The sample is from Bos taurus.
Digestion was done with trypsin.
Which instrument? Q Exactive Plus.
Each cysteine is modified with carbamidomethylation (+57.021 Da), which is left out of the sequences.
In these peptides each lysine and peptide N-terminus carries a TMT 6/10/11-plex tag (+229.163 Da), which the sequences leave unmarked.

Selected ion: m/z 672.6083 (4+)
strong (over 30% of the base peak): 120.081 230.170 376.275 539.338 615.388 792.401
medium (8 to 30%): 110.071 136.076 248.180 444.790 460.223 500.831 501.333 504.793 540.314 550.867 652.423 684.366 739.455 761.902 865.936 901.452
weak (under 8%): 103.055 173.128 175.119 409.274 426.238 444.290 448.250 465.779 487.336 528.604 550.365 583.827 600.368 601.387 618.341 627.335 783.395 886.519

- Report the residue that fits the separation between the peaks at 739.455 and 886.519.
  That is a gap of 147.064, so it matches phenylalanine (F) (residue mass 147.068).

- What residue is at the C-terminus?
  K, that is, lysine.

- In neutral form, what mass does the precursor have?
  Multiplying (m/z − 1.00728) by 4 gives a neutral mass of 2686.404 Da.

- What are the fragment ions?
  y1 +K 376.275 | y2 +Y 539.338 | y3 +L 652.423 | y4 +S 739.455 | y5 +F 886.519 | b3 +RVD 600.368 | b6^2+ +GHT 448.250 | b7^2+ +L 504.793 | b8^2+ +A 540.314 | b9^2+ +S 583.827 | b11^2+ +SN 684.366 | b13^2+ +TD 792.401 | b13^3+ 528.604 | b14^2+ +F 865.936 | b15^2+ +A 901.452 | b10-H2O^2+ 618.341 | b13-H2O^2+ 783.395 | imm H 110.071 | imm F 120.081 | imm Y 136.076 | cleaved tag 230.170

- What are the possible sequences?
  RVDGHTLASSNTDFAFSLYK 0.99